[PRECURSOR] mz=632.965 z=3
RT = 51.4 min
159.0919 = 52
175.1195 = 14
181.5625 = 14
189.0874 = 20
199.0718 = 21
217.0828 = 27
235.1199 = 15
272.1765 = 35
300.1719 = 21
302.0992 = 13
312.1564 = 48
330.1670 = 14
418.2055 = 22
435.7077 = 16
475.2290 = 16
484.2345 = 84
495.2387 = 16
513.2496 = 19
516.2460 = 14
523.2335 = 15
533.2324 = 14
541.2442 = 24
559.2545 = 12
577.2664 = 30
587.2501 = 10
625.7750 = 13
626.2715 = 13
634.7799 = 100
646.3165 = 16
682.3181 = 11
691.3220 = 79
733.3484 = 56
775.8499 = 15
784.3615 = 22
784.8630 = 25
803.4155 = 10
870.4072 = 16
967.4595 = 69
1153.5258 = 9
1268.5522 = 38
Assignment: DTLWLN(+0.98)GEPHSIDNER
Reliability: secure
Modifications: deamidation on N6; Elemental formula: C81H121N23O30; Theoretical neutral mass: 1895.8650 Da; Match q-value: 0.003; Species: Saccharomyces cerevisiae; Neutral mass: 1895.873 Da
Explained peaks: 159.0919 [imm. W], 175.1195 [y1], 189.0874 [a2], 199.0718 [b2-H2O], 217.0828 [b2], 235.1199 [internal PH], 272.1765 [internal LW-CO], 300.1719 [internal LW], 302.0992 [internal N(+0.98)GE], 312.1564 [b3-H2O], 330.1670 [b3], 418.2055 [y3], 435.7077 [y7++], 475.2290 [y8-H2O++], 484.2345 [y8++], 516.2460 [b4], 533.2324 [y4], 577.2664 [y10++], 625.7750 [y11-H2O++], 626.2715 [y11-NH3++], 634.7799 [y11++], 646.3165 [y5], 682.3181 [y12-H2O++], 691.3220 [y12++], 733.3484 [y6], 775.8499 [y13-NH3++], 784.3615 [y13++], 784.8630 [y13++ M+1], 870.4072 [y7], 967.4595 [y8], 1153.5258 [y10], 1268.5522 [y11]

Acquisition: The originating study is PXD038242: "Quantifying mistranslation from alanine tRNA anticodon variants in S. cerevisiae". The biological material was derived from Saccharomyces cerevisiae. Recorded for this sample: material: cells; medium: medium lacking leucine and uracil. Cleaved with trypsin. Acquisition: HCD on Orbitrap Eclipse.